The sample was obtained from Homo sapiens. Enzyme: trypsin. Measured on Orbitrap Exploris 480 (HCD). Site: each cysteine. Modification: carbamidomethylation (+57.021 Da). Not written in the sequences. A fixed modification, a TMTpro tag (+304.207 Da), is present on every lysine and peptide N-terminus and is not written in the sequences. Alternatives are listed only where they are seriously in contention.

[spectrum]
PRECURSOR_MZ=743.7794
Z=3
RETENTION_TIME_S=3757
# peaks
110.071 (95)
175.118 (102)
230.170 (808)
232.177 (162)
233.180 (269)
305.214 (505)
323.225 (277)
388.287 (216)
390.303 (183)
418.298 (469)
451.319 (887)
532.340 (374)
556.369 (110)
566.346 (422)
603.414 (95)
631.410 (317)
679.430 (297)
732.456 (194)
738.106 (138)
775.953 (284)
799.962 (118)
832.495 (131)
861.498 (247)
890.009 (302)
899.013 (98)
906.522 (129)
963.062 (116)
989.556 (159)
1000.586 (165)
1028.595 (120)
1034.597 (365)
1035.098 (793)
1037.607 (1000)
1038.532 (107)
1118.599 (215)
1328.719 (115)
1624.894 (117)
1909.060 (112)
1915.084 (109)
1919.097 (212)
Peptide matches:
  LNVTEQEKIDK (0.99)
PTMs: only the fixed ones; Calculated monoisotopic mass: 2228.3198 Da; Backbone bonds with an ion: 10 of 10; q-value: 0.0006; Residues whose order the peaks leave open: none
Ion assignments: 305.214 is whole tag, 390.303 is a1, 418.298 is b1, 451.319 is y1, 532.340 is b2, 556.369 is y4^2+, 566.346 is y2, 603.414 is a3, 631.410 is b3, 679.430 is y3, 732.456 is b4, 738.106 is precursor-17^3+, 775.953 is b8^2+, 799.962 is y8^2+, 832.495 is b9^2+, 861.498 is b5, 890.009 is b10^2+, 906.522 is y10^2+, 989.556 is b6, 1118.599 is b7